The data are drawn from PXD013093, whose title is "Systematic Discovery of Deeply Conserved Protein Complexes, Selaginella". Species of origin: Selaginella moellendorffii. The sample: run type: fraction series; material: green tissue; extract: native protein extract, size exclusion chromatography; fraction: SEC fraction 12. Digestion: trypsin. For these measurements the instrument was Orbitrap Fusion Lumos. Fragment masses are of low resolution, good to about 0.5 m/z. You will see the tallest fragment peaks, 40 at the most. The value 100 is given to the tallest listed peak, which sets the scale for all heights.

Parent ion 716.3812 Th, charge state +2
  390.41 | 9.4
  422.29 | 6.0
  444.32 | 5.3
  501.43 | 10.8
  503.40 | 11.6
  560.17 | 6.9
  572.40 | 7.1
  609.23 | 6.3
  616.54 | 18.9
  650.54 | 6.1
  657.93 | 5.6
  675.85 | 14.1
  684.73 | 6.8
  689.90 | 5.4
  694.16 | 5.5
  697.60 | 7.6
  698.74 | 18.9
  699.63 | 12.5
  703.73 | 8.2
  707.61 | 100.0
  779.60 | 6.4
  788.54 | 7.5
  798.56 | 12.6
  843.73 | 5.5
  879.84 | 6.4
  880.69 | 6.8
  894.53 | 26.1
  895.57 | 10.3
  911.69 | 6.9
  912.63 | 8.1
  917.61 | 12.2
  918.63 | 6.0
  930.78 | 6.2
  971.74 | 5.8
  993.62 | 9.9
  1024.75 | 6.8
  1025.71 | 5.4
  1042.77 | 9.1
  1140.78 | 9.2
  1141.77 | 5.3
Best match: EAIM(ox)QQVLLDQK
P(correct): 98%
Other candidates: n/a
Chemical formula: C61H106N16O21S | Theoretical neutral mass: 1430.7439 Da | Precursor error: +2.7 ppm | Bonds covered: 6 of 11 | Measured neutral mass: 1430.748 Da | Residues whose order the peaks leave open: E1-I3, Q6-V7, D10-K12
Annotation:
- y3, 390.41
- y4, 503.40
- y9++, 560.17
- b5-NH3, 572.40
- y5, 616.54
- y6-H2O, 697.60
- p-H2O++, 707.61
- a7, 788.54
- b7-H2O, 798.56
- y7, 843.73
- b8-H2O, 911.69
- b8-NH3, 912.63
- y8, 971.74
- b9-H2O, 1024.75
- b9, 1042.77
- b10-NH3, 1140.78
- b10-NH3 iso1, 1141.77